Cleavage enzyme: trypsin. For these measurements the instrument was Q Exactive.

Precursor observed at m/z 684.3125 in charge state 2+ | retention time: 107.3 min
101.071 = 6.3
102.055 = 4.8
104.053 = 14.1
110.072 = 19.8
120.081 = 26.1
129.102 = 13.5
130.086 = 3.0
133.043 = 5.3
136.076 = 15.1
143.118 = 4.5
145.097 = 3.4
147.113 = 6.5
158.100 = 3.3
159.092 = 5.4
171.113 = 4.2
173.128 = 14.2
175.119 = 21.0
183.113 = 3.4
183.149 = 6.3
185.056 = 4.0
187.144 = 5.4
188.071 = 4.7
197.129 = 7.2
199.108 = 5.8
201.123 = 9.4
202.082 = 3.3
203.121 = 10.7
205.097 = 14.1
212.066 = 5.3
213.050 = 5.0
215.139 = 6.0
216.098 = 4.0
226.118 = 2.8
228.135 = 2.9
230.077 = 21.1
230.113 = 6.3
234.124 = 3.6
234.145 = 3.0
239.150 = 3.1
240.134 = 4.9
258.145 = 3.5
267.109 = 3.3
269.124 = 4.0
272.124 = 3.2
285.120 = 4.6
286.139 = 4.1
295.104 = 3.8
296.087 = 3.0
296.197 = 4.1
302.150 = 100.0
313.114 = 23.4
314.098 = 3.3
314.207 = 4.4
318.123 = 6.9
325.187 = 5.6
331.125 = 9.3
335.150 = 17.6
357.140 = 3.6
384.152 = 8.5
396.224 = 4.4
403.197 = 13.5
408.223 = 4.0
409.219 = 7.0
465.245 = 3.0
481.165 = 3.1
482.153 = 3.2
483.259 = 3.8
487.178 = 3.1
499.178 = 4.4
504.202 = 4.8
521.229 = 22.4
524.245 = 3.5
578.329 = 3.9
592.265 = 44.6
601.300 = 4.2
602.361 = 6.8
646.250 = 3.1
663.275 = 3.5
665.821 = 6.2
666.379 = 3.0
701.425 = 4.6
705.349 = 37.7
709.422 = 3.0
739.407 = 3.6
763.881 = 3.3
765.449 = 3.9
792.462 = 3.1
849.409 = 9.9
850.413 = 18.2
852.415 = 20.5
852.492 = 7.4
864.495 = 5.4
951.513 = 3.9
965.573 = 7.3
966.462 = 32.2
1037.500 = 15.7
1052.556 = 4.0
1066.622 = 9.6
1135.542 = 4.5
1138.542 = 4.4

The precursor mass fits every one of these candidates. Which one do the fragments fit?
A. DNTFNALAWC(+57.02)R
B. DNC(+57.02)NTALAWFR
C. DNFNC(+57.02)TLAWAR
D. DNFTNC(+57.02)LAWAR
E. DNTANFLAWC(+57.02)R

E, peptide DNTANFLAWC(+57.02)R. Matched b and y ions stand at 10 for A, 3 for B, 3 for C, 3 for D and 12 for E.

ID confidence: high, 99%
Annotation: 120.081 [F immonium], 133.043 [C(cam) immonium], 159.092 [W immonium], 175.119 [y1], 202.082 [a2], 212.066 [b2-H2O], 213.050 [b2-NH3], 230.077 [b2], 313.114 [b3-H2O], 314.098 [b3-NH3], 318.123 [y2-NH3], 331.125 [b3], 335.150 [y2], 384.152 [b4-H2O], 499.178 [b5-NH3], 504.202 [y3-NH3], 521.229 [y3], 592.265 [y4], 646.250 [b6-NH3], 663.275 [b6], 705.349 [y5], 852.415 [y6], 966.462 [y7], 1037.500 [y8], 1138.542 [y9]